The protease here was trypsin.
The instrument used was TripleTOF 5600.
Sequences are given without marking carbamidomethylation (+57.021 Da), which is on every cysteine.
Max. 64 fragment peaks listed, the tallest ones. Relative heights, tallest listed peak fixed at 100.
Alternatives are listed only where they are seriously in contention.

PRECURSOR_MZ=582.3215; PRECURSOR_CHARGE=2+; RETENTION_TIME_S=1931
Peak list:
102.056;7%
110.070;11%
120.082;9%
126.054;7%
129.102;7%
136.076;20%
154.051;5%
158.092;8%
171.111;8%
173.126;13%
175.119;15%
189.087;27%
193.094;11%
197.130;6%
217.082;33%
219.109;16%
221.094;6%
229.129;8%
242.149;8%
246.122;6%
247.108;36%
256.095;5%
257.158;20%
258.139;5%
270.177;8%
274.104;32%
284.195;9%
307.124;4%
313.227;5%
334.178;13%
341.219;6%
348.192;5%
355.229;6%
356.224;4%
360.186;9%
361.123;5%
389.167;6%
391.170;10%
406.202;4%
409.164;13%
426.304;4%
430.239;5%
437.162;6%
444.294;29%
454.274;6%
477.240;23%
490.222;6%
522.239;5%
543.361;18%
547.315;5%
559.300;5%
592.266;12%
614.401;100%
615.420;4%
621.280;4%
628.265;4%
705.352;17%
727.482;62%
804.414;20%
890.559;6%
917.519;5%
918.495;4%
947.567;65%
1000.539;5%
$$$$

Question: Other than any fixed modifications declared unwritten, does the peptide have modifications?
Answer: No, nothing to report.

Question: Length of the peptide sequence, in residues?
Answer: Length: 11 residues.

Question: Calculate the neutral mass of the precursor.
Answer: The m/z less the proton mass (1.00728), all multiplied by 2, is 1162.628 Da.

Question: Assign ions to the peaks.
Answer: 614.401: y6, 947.567: y9, 727.482: y7, 217.082: b2, 274.104: b3, 444.294: y4, 189.087: a2, 257.158: y2-17, 136.076: imm Y, 543.361: y5, 175.119: y1, 334.178: int(GYL), 284.195: int(LAV), 242.149: int(AVA), 171.111: int(AV), 158.092: y1-17, 102.056: imm E, 341.219: int(AVAV), 221.094: int(GY), 437.162: b4, 256.095: b3-18, 348.192: int(YLA)

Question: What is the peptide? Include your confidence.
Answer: SEGYLAVAVVR
Reliability: 0.99

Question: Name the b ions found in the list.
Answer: b2, b3 and b4.

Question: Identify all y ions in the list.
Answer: y1, y4, y5, y6, y7 and y9.

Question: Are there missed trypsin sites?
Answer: Zero missed sites.

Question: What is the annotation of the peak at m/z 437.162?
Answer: The signal at m/z 437.162 is annotated b4: the first 4 residues (SEGY), charge 1+.